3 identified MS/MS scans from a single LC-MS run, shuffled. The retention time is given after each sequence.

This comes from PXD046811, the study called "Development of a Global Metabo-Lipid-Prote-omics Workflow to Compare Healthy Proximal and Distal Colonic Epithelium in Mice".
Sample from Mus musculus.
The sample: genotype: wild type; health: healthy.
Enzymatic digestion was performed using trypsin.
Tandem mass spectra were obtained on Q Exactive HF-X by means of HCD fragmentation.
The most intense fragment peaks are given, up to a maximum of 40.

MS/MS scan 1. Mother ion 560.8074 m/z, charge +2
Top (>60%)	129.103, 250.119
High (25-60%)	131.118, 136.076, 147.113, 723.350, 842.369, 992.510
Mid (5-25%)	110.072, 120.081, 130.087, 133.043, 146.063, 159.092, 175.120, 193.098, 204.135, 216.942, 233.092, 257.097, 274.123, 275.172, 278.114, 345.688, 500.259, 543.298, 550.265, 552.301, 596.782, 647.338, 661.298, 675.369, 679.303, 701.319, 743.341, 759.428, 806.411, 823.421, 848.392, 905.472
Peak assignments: 147.11 [y(1) +K]; 204.14 [y(2) +G]; 275.17 [y(3) +A]; 675.37 [y(7)]; 806.41 [y(8) +M]; 905.47 [y(9) +V]; 992.51 [y(10) +S]; 129.10 [y(1)-H2O]; 130.09 [y(1)-NH3]
Suggested sequence: KSVMSLAEAGK (confidence 99%)
Eluted at 47.4 min

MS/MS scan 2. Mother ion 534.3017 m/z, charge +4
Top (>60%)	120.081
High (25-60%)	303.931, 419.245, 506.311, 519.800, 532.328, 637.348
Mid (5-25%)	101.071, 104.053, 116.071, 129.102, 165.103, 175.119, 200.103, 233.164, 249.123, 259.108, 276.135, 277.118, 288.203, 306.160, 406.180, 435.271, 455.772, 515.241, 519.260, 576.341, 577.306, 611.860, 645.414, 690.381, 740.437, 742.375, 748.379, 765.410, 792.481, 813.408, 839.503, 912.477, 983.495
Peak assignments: 175.12 [y(1) +R]; 288.20 [y(2) +L]; 435.27 [y(3) +F]; 506.31 [y(4) +A]; 637.35 [y(5) +M]; 765.41 [y(6) +Q]; 912.48 [y(7) +F]; 129.10 [b(2)++ +KK]; 740.44 [b(7)]; 839.50 [b(8) +V]; 455.77 [b(9)++ +A]; 519.80 [b(10)++ +Q]; 576.34 [b(11)++ +L]; 611.86 [b(12)++ +A]; 748.38 [y(6)-NH3]; 200.10 [int AQ]; 276.14 [int FQ]; 101.07 [imm. Q]; 104.05 [imm. M]; 120.08 [imm. F]
Suggested sequence: KKLSPDAVAQLAFQMAFLR (confidence 99%)
Eluted at 111.9 min

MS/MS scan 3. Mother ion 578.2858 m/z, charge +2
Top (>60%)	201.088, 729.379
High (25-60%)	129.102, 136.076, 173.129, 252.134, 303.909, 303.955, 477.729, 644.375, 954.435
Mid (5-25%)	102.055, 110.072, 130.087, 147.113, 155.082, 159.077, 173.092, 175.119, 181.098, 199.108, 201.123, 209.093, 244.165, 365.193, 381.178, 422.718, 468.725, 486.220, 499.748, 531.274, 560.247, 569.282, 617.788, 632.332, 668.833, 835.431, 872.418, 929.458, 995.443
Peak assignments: 147.11 [y(1) +K]; 244.17 [y(2) +P]; 531.27 [y(5) +ASE]; 632.33 [y(6) +T]; 729.38 [y(7) +P]; 365.19 [y(7)++]; 929.46 [y(9) +AE]; 129.10 [y(1)-H2O]; 130.09 [y(1)-NH3]; 209.09 [b(2)-H2O]; 102.06 [a(1)]; 199.11 [a(2)]; 569.28 [parent-H2O++]; 486.22 [int PTASE]
Suggested sequence: EPAEPTASEPK (confidence 90%)
Eluted at 30.9 min